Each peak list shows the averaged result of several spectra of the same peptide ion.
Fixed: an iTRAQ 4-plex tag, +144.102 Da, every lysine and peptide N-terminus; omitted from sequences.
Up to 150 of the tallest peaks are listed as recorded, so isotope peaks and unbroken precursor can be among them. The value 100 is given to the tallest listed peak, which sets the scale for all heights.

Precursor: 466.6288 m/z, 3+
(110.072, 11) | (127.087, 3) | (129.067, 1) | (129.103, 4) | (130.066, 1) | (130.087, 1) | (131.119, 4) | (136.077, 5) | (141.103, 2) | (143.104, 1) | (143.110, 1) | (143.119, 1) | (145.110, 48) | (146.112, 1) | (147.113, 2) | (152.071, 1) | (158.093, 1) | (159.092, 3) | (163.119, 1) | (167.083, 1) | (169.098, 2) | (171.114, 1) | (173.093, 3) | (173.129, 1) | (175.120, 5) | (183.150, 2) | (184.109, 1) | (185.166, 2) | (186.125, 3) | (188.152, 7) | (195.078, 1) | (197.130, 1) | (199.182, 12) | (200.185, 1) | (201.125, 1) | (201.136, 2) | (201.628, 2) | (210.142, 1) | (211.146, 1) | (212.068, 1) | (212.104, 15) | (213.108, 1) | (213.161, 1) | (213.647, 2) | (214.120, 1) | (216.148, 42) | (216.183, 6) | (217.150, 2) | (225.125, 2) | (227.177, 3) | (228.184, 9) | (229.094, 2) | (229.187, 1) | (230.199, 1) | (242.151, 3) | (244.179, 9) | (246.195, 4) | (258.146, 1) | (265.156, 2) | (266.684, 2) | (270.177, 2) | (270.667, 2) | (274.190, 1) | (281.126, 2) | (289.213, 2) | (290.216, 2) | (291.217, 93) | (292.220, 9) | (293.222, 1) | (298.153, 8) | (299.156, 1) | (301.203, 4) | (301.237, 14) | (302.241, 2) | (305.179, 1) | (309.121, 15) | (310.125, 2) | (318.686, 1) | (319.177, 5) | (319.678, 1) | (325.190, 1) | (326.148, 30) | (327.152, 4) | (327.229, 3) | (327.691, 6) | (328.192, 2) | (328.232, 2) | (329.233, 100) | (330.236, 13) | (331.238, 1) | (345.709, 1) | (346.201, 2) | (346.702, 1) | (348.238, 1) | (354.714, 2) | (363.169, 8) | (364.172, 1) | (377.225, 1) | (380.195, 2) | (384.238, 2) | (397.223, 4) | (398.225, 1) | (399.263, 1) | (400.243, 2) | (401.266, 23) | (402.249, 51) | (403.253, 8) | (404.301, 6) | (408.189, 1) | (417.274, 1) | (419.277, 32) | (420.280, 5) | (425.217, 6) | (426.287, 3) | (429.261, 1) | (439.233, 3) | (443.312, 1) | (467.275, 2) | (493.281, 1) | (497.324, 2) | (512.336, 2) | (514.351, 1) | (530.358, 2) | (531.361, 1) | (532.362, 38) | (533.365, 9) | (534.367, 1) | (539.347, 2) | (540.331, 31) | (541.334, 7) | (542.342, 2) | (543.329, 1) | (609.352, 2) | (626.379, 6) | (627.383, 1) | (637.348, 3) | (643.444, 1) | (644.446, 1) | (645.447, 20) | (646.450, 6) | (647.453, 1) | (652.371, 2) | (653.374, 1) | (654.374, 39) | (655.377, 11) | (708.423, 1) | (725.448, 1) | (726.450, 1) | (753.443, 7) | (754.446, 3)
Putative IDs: {"AIPNNVIIQK": "firm, 99%"}
Chemical formula: C58[13C]6H112N16[15N]2O16
Theoretical neutral mass: 1396.8646 Da
Explained intensity: 78%
Bonds covered: 9 of 9
Residues the ladder does not order: none
Assigned peaks: y1 at 291.217; y2 at 419.277; y2^2 at 210.142; y3 at 532.362; y3^2 at 266.684; y4 at 645.447; b1 at 216.148; b2 at 329.233; b3 at 426.287; b4 at 540.331; b5 at 654.374; b6 at 753.443; y1-NH3 at 274.190; y2-H2O at 401.266; y2-NH3 at 402.249; y2-NH3^2 at 201.628; y3-H2O at 514.351; b5-NH3 at 637.348; a1 at 188.152; a2 at 301.237; a4 at 512.336; a5 at 626.379; a6 at 725.448; int. IP-CO at 183.150; int. PN-CO at 184.109; int. VI-CO at 185.166; int. NV-CO at 186.125; int. II-CO at 199.182; int. IP at 211.146; int. PN at 212.104; int. VI at 213.161; int. NV at 214.120; int. II at 227.177; int. NN at 229.094; int. IQ at 242.151; int. IPN at 325.190; int. PNN at 326.148; int. PNNV at 425.217; int. IPNN at 439.233; whole tag at 145.110; whole tag M+1 at 146.112; int. II-CO M+1 at 200.185; int. PN M+1 at 213.108; b1 M+1 at 217.150; y1 M+1 at 292.220; y1 M+2 at 293.222; a2 M+1 at 302.241; int. PNN M+1 at 327.152; b2 M+1 at 330.236; b2 M+2 at 331.238; y2-NH3 M+1 at 403.253; y2 M+1 at 420.280; y3 M+1 at 533.365; y3 M+2 at 534.367; b4 M+1 at 541.334; b4 M+2 at 542.342; a5 M+1 at 627.383; y4 M+1 at 646.450; y4 M+2 at 647.453; b5 M+1 at 655.377; a6 M+1 at 726.450; b6 M+1 at 754.446

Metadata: Derived from Plasmodium falciparum. Spectra were acquired by HCD fragmentation.